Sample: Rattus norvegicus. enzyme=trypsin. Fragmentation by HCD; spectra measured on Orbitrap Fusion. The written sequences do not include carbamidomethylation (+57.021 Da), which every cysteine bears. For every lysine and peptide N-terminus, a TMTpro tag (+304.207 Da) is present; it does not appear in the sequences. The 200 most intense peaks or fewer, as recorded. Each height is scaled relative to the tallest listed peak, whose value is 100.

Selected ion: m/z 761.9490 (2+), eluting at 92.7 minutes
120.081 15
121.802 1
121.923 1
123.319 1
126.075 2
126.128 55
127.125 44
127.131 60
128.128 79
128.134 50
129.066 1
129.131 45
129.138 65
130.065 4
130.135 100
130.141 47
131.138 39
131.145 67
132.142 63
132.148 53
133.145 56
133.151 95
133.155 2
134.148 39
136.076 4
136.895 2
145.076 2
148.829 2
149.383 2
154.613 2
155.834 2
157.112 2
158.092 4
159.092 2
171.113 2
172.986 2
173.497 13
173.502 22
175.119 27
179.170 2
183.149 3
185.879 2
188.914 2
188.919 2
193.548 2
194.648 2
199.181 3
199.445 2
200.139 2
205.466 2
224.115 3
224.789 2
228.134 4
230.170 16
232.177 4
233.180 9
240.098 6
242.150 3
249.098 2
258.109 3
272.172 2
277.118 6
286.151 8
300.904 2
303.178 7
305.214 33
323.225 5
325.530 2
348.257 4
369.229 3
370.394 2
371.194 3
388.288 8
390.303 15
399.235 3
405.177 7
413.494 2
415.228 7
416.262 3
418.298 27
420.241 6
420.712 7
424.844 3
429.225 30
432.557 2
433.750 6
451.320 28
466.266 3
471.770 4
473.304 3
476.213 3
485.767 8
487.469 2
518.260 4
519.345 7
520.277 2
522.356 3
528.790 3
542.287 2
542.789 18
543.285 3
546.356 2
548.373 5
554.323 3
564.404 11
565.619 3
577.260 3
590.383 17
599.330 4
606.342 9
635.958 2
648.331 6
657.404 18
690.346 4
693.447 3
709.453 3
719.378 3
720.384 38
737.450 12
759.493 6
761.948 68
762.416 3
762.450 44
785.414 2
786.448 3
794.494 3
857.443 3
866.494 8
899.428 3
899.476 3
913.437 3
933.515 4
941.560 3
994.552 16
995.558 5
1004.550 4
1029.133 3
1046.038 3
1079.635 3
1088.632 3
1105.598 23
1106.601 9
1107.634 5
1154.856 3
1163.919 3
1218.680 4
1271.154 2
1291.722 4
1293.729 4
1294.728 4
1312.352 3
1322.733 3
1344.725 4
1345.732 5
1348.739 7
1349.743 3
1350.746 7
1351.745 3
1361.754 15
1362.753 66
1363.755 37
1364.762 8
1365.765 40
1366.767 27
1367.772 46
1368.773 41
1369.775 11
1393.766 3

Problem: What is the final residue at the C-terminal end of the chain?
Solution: Residue: arginine (R).

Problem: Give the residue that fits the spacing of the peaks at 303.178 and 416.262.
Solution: The interval measures 113.084 and matches leucine or isoleucine (L/I), residue mass 113.084.

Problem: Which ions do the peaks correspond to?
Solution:
- 175.119: y1 +R
- 303.178: y2 +Q
- 416.262: y3 +I
- 657.404: y5 +QL
- 786.448: y6 +E
- 933.515: y7 +F
- 1004.550: y8 +A
- 1105.598: y9 +T
- 418.298: b1 +I
- 519.345: b2 +T
- 590.383: b3 +A
- 737.450: b4 +F
- 866.494: b5 +E
- 994.552: b6 +Q
- 1107.634: b7 +L
- 158.092: y1-17
- 286.151: y2-17
- 399.235: y3-17
- 390.303: a1
- 709.453: a4
- 1079.635: a7
- 761.948: parent(2+)
- 371.194: EQL internal
- 405.177: FEQ internal
- 476.213: AFEQ internal
- 518.260: FEQL internal
- 120.081: immonium F
- 305.214: intact tag
- 126.128: reporter ion
- 127.125: reporter ion
- 127.131: reporter ion
- 128.128: reporter ion
- 128.134: reporter ion
- 129.131: reporter ion
- 129.138: reporter ion
- 130.135: reporter ion
- 130.141: reporter ion
- 131.138: reporter ion
- 131.145: reporter ion
- 132.142: reporter ion
- 132.148: reporter ion
- 133.145: reporter ion
- 133.151: reporter ion
- 133.155: reporter ion
- 134.148: reporter ion
- 762.450: parent(2+) M+1
- 995.558: b6 M+1
- 1106.601: y9 M+1

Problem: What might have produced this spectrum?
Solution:
1. ITAFEQLIQR	99%

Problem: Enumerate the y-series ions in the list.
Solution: y1, y2, y3, y5, y6, y7, y8 and y9.

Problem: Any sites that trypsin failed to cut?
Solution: No missed sites.